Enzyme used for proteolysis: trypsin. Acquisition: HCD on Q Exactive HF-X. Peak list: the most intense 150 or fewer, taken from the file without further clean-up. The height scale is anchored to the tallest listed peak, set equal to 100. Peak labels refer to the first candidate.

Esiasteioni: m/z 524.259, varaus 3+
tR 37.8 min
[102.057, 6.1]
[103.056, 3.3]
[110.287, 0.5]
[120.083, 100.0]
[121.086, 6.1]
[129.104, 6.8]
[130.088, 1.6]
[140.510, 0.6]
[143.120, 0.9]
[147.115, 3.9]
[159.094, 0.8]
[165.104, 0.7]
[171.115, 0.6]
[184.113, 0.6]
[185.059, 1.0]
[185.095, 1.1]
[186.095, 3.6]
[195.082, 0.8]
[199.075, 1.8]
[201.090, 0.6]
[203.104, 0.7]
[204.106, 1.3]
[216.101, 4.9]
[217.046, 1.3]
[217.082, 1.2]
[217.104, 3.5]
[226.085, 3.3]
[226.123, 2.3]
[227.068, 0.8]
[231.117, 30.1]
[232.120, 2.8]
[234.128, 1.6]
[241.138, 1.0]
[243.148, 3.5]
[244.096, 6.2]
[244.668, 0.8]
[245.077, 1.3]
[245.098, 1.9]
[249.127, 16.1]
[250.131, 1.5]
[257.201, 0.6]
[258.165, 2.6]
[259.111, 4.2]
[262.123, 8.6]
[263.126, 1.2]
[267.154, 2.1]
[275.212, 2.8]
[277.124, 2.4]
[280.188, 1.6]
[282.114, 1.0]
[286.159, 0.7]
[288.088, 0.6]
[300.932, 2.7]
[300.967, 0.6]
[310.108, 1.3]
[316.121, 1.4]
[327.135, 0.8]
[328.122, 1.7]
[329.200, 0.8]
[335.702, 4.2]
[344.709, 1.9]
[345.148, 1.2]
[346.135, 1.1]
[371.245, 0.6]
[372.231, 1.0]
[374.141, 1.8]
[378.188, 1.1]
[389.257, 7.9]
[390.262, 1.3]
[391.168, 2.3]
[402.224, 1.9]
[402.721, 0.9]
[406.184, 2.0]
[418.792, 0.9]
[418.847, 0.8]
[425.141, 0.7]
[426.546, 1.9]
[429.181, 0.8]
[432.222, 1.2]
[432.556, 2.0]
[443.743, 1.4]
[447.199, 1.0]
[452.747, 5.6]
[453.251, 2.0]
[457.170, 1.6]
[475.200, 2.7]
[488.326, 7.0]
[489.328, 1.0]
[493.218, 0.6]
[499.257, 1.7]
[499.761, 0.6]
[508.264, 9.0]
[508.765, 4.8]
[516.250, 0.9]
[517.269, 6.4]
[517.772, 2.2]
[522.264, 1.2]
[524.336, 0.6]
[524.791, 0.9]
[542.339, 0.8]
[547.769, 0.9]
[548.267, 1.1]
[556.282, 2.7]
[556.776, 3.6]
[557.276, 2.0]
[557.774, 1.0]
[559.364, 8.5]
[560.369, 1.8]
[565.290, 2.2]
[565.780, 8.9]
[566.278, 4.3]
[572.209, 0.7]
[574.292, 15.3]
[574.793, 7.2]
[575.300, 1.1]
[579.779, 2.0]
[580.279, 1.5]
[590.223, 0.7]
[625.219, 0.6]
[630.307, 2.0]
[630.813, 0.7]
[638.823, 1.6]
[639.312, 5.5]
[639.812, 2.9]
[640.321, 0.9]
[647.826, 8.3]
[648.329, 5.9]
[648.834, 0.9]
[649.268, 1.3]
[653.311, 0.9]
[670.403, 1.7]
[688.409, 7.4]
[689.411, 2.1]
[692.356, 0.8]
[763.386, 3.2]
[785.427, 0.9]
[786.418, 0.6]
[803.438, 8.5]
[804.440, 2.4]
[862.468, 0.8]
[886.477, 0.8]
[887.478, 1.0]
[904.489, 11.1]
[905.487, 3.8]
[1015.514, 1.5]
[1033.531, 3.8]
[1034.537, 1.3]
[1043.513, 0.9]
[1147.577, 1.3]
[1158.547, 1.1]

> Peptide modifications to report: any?
No, none to report.

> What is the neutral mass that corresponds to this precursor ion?
1569.755 Da, where the mass equals 3 times (m/z − 1.00728).

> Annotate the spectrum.
147.115,y1
275.212,y2
389.257,y3
488.326,y4
244.668,y4++
559.364,y5
280.188,y5++
688.409,y6
344.709,y6++
803.438,y7
402.224,y7++
904.489,y8
452.747,y8++
1033.531,y9
517.269,y9++
1147.577,y10
574.292,y10++
647.826,y11++
432.222,y11+++
277.124,b2
129.104,y1-H2O
130.088,y1-NH3
257.201,y2-H2O
371.245,y3-H2O
372.231,y3-NH3
542.339,y5-NH3
670.403,y6-H2O
335.702,y6-H2O++
785.427,y7-H2O
786.418,y7-NH3
886.477,y8-H2O
443.743,y8-H2O++
1015.514,y9-H2O
508.264,y9-H2O++
565.290,y10-H2O++
565.780,y10-NH3++
638.823,y11-H2O++
639.312,y11-NH3++
259.111,b2-H2O
406.184,b3-H2O
649.268,b5-H2O
102.057,a1
249.127,a2
143.120,int(AV-CO)
171.115,int(AV)
201.090,int(EA)
216.101,int(NE-CO)
226.085,int(NE-H2O)
234.128,int(FN-CO)
243.148,int(NK)
244.096,int(NE)
262.123,int(FN)
316.121,int(DEA)
327.135,int(NET-H2O)
345.148,int(NET)
391.168,int(FNE)
120.083,imm. F
121.086,imm. F isotope
245.098,int(NE) isotope
250.131,a2 isotope
263.126,int(FN) isotope
390.262,y3 isotope
402.721,y7++ isotope
453.251,y8++ isotope
489.328,y4 isotope
508.765,y9-H2O++ isotope
517.772,y9++ isotope
560.369,y5 isotope
566.278,y10-NH3++ isotope
574.793,y10++ isotope
575.300,y10++ 2nd isotope
639.812,y11-NH3++ isotope
648.329,y11++ isotope
648.834,y11++ 2nd isotope
689.411,y6 isotope
804.440,y7 isotope
905.487,y8 isotope
1034.537,y9 isotope

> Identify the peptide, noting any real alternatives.
EFFNETDEAVNKK
How sure: very high
Close rivals: none found